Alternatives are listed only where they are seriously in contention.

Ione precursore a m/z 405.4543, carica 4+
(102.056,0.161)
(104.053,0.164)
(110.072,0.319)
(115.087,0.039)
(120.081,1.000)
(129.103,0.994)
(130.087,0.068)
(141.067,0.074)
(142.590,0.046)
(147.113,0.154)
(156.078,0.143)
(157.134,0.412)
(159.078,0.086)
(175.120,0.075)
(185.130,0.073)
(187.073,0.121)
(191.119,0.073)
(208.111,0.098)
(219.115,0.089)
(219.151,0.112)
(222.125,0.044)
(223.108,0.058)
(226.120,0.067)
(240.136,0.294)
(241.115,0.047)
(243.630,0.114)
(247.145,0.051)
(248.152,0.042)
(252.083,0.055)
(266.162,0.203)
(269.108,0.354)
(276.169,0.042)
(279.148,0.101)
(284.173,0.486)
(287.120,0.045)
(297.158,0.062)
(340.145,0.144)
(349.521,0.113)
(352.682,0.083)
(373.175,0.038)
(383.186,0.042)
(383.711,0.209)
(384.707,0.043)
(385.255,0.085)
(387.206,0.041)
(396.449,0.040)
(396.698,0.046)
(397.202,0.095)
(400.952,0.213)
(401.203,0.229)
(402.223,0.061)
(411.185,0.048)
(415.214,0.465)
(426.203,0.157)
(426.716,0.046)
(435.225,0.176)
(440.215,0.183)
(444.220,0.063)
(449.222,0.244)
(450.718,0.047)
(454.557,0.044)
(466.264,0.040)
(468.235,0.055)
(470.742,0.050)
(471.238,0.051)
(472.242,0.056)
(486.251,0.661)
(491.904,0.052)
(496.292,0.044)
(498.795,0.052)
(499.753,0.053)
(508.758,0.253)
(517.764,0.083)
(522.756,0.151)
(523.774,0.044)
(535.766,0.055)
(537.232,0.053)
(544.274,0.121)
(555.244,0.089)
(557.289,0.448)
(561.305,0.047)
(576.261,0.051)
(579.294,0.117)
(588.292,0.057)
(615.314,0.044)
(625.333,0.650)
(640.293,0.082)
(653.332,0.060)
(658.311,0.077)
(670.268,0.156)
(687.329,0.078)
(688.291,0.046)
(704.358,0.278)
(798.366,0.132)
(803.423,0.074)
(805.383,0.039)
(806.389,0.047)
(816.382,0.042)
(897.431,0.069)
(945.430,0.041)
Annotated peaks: 147.113: y1 +K; 284.173: y2 +H; 142.590: y2^2; 415.214: y3 +M; 208.111: y3^2; 486.251: y4 +A; 243.630: y4^2; 557.289: y5 +A; 279.148: y5^2; 704.358: y6 +F; 352.682: y6^2; 803.423: y7 +V; 466.264: y8^2 +K; 523.774: y9^2 +D; 349.521: y9^3; 454.557: y12^3 +GEE; 816.382: b7; 129.103: y1-H2O; 130.087: y1-NH3; 266.162: y2-H2O; 397.202: y3-H2O; 687.329: y6-NH3; 579.294: y10-H2O^2; 240.136: b2-H2O; 297.158: b3-H2O; 426.203: b4-H2O; 555.244: b5-H2O; 670.268: b6-H2O; 798.366: b7-H2O; 897.431: b8-H2O; 449.222: b8-H2O^2; 522.756: b9-H2O^2; 102.056: a1; 400.952: prec-H2O^4; 401.203: prec-NH3^4; 159.078: internal GE-CO; 187.073: internal GE; 191.119: internal FA-CO; 219.115: internal FA; 219.151: internal VF-CO; 241.115: internal MH-CO; 247.145: internal VF; 269.108: internal MH; 340.145: internal AMH; 373.175: internal EDK; 411.185: internal AAMH; 472.242: internal EDKV; 104.053: immonium M; 110.072: immonium H; 120.081: immonium F
Assignment: EKGEEDKVFAAMHK, confident, 99%
PTMs: none; Formula: C70H111N19O23S; Monoisotopic mass: 1617.7821 Da; Explained intensity: 68%; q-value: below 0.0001; Protein's organism: Nitratidesulfovibrio vulgaris; Measured neutral mass: 1617.788 Da

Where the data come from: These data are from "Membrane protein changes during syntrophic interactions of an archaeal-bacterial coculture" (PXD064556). The study covers Nitratidesulfovibrio vulgaris str. Hildenborough and Methanococcus maripaludis S2. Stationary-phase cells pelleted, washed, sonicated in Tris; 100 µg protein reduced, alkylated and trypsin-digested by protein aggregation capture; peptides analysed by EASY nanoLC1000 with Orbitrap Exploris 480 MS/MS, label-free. Recorded for this sample: material: whole cells; medium: CCMA medium, anaerobic, 37 °C; time: stationary phase. Digested with trypsin. Instrument and fragmentation method: Orbitrap Exploris 480, HCD.